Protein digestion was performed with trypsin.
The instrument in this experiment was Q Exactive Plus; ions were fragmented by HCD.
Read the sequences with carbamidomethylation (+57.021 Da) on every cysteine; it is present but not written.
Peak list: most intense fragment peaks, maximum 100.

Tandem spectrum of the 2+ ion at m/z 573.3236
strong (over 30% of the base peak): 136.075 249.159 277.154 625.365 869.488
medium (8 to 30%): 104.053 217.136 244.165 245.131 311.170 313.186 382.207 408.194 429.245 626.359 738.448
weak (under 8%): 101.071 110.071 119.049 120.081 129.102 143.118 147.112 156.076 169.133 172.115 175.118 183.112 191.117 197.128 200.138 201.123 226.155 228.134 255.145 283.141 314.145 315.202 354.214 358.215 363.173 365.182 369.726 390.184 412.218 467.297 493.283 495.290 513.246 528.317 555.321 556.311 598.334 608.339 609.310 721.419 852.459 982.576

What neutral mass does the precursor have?
In daltons, 1144.633, from (m/z − 1.00728) × 2.

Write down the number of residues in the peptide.
10 amino acid residues.

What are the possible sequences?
{"YLMLPVNAPK": "almost certain"}

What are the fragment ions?
y1+ (147.112) | y2+ (244.165) | y3+ (315.202) | y4+ (429.245) | y5+ (528.317) | y6+ (625.365) | y6++ (313.186) | y7+ (738.448) | y7++ (369.726) | y8+ (869.488) | y9+ (982.576) | b2+ (277.154) | b3+ (408.194) | y1-H2O+ (129.102) | y2-H2O+ (226.155) | y4-NH3+ (412.218) | y6-NH3+ (608.339) | y7-NH3+ (721.419) | y8-NH3+ (852.459) | b3-H2O+ (390.184) | a2+ (249.159) | PV-CO internal (169.133) | PV internal (197.128) | LM-CO internal (217.136) | LM internal (245.131) | NAP internal (283.141) | PVN internal (311.170) | LML internal (358.215) | PVNA internal (382.207) | M immonium (104.053) | Y immonium (136.075)

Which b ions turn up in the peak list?
b2 and b3.

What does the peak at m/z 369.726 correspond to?
The peak at m/z 369.726 is y7++: the last 7 residues (LPVNAPK), charge 2+.